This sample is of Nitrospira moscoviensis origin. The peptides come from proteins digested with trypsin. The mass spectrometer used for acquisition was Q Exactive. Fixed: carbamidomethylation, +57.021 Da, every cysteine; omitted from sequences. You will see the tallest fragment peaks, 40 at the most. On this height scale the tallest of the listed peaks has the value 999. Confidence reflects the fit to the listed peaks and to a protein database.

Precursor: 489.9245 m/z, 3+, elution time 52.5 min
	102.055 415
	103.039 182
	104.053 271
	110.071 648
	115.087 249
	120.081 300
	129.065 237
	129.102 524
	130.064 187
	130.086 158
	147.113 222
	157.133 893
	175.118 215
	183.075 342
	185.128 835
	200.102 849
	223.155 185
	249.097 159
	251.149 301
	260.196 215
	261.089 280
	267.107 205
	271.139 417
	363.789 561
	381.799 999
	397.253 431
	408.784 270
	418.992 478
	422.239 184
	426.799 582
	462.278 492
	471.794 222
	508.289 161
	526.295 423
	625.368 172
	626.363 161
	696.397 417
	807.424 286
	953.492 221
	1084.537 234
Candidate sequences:
1) LAAQMEQAVEHLK - firm, 99%
Calculated monoisotopic mass: 1466.7551 Da
Backbone bonds with an ion: 9 of 12
From protein: Ribosome-recycling factor (frr, A0A0K2GB51)
Position in protein: 11-23
Species: Nitrospira moscoviensis
Observed mass: 1466.752 Da
Order not shown by the fragments: L1-A2, A3-Q4, E6-Q7
Peaks accounted for: 102.055 is E immonium, 104.053 is M immonium, 110.071 is H immonium, 129.102 is y1-18, 130.086 is y1-17, 147.113 is y1, 157.133 is a2, 185.128 is b2, 260.196 is y2, 271.139 is int AAQ, 397.253 is y3, 508.289 is y4-18, 526.295 is y4, 625.368 is y5, 696.397 is y6, 807.424 is y7-17, 953.492 is y8, 1084.537 is y9